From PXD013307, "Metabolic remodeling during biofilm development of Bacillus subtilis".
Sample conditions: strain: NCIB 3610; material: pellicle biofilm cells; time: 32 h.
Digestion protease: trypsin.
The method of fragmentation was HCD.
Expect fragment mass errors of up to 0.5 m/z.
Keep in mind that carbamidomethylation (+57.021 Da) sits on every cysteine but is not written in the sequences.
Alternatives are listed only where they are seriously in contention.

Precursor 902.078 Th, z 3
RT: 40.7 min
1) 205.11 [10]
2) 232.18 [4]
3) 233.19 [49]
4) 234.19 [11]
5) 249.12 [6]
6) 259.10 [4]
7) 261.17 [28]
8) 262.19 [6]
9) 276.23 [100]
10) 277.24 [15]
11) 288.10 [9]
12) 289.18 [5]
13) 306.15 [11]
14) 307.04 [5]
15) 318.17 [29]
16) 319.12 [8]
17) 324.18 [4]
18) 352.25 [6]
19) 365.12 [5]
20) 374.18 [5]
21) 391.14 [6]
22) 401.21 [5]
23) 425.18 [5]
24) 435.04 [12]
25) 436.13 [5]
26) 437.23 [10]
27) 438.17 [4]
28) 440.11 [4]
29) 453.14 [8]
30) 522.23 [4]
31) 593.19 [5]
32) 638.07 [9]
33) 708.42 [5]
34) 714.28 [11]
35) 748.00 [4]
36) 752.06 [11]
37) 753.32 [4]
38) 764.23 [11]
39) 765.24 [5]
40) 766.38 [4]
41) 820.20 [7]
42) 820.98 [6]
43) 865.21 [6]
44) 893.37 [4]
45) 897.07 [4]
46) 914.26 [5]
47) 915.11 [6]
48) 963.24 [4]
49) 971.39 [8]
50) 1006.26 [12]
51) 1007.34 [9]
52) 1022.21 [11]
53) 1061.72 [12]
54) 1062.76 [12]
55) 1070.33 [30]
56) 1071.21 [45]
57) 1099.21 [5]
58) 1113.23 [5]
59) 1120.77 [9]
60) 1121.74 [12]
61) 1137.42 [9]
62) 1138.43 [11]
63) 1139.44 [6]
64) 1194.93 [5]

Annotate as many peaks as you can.
a2 = 233.19 | y2-17 = 259.10 | b2 = 261.17 | y2 = 276.23 | b3 = 318.17 | y3 = 391.14 | a4 = 437.23 | y4 = 522.23 | y5 = 593.19 | y11(2+) = 638.07 | y7 or b7 = 764.23 | b17(2+) or y17(2+) = 971.39 | y9 = 1006.26 | y9+i = 1007.34 | y19(2+) = 1070.33 | y20(2+) = 1120.77 | y10 = 1137.42

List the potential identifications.
* IFGFTPTNGMHNIHMNQGNAMDTR - 0.99